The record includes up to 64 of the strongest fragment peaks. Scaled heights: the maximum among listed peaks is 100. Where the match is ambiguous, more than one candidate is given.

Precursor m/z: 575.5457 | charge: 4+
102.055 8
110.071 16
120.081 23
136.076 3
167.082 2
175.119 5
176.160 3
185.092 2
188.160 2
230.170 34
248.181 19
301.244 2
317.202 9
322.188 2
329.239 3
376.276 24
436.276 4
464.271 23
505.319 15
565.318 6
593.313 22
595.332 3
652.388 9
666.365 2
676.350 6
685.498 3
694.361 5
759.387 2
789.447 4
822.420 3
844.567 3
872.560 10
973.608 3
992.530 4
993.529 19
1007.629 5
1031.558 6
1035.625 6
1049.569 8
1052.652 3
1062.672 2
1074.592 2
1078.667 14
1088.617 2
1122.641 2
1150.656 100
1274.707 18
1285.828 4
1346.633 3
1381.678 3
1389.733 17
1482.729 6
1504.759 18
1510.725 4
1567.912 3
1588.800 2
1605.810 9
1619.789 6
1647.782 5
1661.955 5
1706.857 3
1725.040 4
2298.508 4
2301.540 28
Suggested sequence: (tmt)-SFETTDDSLREHFEK(tmt) (secure, 99%)
PTMs: a TMT 6/10/11-plex tag on the N-terminus and a TMT 6/10/11-plex tag on K15 | Elemental formula: C95[13C]8H157N23[15N]2O34 | Precursor error: +0.1 ppm | Bond coverage: 13 of 14 | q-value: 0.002 | Source protein: Heterogeneous nuclear ribonucleoprotein A3 (HNRNPA3, P51991) | Taxon: Homo sapiens | Residues whose order the peaks leave open: S8-L9
Identified fragments: 102.055 -> imm E, 110.071 -> imm H, 120.081 -> imm F, 230.170 -> cleaved tag, 317.202 -> b1, 376.276 -> y1, 436.276 -> a2, 464.271 -> b2, 505.319 -> y2, 565.318 -> a3, 593.313 -> b3, 652.388 -> y3, 666.365 -> a4, 676.350 -> b4-H2O, 694.361 -> b4, 789.447 -> y4, 1074.592 -> y6, 1274.707 -> y8, 1381.678 -> b10, 1389.733 -> y9, 1482.729 -> a11, 1504.759 -> y10, 1510.725 -> b11, 1605.810 -> y11, 1619.789 -> a12, 1647.782 -> b12, 1706.857 -> y12

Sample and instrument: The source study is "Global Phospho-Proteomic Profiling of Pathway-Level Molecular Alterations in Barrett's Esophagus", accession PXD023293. This one is from Homo sapiens. The proteins had been digested by trypsin. Data acquired on Q Exactive HF-X. Multiply charged fragments may be listed at their singly charged m/z, since the data were charge-deconvoluted.